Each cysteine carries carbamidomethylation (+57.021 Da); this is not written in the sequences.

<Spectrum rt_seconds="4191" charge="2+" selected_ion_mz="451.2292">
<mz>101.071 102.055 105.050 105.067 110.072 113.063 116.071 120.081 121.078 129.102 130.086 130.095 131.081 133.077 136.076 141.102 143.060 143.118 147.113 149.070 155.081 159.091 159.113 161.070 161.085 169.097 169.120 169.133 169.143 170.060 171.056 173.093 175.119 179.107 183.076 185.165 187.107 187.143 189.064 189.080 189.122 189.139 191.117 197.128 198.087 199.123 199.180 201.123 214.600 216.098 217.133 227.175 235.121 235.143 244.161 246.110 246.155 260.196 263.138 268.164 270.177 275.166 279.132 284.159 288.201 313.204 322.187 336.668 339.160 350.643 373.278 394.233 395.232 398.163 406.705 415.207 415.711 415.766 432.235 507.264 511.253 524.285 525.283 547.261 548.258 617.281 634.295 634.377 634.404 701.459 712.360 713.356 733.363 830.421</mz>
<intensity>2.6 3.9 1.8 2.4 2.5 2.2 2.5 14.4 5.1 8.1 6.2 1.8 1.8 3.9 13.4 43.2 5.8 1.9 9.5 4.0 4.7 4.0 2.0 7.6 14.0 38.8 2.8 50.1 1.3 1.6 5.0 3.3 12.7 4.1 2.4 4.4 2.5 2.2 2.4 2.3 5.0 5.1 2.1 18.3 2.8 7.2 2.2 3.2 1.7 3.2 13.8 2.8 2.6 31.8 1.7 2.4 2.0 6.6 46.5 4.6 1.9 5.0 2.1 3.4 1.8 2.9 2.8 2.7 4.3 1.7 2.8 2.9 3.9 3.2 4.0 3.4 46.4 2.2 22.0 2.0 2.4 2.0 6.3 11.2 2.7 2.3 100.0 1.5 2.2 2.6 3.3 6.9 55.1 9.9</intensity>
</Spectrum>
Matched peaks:
141.10  a2+
159.09  Imm-W
159.11  internal VS-CO
169.10  b2+
169.13  internal PV-CO
175.12  y1+
187.11  internal VS
197.13  internal PV
246.16  y2+
268.16  b3+
284.16  internal PVS
406.71  y7-H2O++
415.21  y3-NH3+
415.71  y7++
432.24  y3+
547.26  y4+
634.30  y5+
733.36  y6+
830.42  y7+
Proposed sequence: APVSDWAR [almost certain, 99%]
Modifications: none
Calculated monoisotopic mass: 900.4454 Da
Mass error: -1.7 ppm
Explained intensity: 54%
Species: Physcomitrium patens
Order taken from the database: none

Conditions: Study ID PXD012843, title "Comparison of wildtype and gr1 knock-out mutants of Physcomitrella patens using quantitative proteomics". Origin (species): Physcomitrium patens. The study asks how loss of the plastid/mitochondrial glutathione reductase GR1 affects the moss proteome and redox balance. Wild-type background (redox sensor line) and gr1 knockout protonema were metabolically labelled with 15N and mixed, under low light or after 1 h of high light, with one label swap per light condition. Protease used: trypsin. Recorded with HCD fragmentation (instrument: Q Exactive).